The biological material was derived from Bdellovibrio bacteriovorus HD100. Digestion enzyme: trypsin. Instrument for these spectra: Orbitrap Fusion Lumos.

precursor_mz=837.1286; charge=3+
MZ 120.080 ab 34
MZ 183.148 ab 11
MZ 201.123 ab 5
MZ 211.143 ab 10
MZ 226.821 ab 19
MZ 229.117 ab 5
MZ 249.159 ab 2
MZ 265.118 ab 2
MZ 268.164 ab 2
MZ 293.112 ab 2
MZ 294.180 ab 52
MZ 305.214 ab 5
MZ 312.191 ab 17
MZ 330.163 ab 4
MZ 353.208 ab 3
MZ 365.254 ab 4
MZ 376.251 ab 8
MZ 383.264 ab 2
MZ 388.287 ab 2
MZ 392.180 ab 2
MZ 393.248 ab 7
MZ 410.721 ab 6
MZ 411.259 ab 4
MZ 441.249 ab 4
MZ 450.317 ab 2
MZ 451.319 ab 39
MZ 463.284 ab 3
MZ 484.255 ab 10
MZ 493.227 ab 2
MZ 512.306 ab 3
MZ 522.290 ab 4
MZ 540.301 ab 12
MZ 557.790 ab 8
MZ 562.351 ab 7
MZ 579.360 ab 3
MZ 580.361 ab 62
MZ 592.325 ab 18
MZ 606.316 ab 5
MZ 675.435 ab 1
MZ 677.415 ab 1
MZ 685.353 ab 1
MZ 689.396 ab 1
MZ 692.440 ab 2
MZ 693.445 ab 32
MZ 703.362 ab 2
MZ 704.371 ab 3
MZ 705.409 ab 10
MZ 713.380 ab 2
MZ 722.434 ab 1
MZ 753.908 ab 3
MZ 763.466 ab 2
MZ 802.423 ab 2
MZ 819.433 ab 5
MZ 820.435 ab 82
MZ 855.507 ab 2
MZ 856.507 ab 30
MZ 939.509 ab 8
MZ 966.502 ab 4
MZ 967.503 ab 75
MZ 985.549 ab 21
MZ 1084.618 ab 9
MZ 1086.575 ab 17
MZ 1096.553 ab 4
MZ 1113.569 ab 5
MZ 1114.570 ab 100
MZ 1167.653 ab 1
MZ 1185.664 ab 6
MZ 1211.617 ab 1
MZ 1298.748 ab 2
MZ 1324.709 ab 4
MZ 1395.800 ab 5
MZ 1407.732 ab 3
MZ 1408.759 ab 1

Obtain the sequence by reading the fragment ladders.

Precursor: m/z 837.1286; charge: 3+; neutral mass: 2508.364 Da.

y ladder as read from the C-terminus, with water plus a proton (19.018) as the base:
y1 451.319: +432.301 = K(+304.21)
y2 580.361: +129.042 = E
y3 693.445: +113.084 = L/I
y4 856.507: +163.062 = Y
y5 985.549: +129.042 = E
y6 1084.618: +99.069 = V
y7 1185.664: +101.046 = T
y8 1298.748: +113.084 = L/I
y9 1395.800: +97.052 = P
Last y ion to MH+: 1113.57 = residues not identified by this step

Starting from a proton (1.007), the b series reads from the N-terminus:
b1 376.251: +375.244 = A with the terminal +304.21
b2 463.284: +87.033 = S
b3 592.325: +129.041 = E
b4 705.409: +113.084 = L/I
b5 820.435: +115.026 = D
b6 967.503: +147.068 = F
b7 1114.570: +147.067 = F
b8 1211.617: +97.047 = P
b9 1324.709: +113.092 = L/I

Peptide match [+304.2071]-ASELDFFPLTVEYIEK[+304.2071]; calc. mass 2508.365 Da. Note that the steps do not separate L from I.

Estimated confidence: high
Explained peaks: Imm-F 120.080, int(PL-CO) 183.148, int(TV) 201.123, int(PL) 211.143, int(LD) 229.117, int(EY-CO) 265.118, int(EY) 293.112, int(PLT-H2O) 294.180, cleaved tag 305.214, int(PLT) 312.191, int(SEL) 330.163, b1 376.251, int(VEY) 392.180, int(PLTV) 411.259, y1 451.319, b2 463.284, int(TVEY) 493.227, int(PLTVE) 540.301, y2-H2O 562.351, y2 580.361, b3 592.325, y3-H2O 675.435, a4 677.415, y9-H2O(2+) 689.396, y3 693.445, int(PLTVEY) 703.362, b4 705.409, b5-H2O 802.423, b5 820.435, y4 856.507, a6 939.509, b6 967.503, y5 985.549, y6 1084.618, a7 1086.575, b7-H2O 1096.553, b7 1114.570, y7-H2O 1167.653, y7 1185.664, b8 1211.617, y8 1298.748, b9 1324.709, y9 1395.800, b10-H2O 1407.732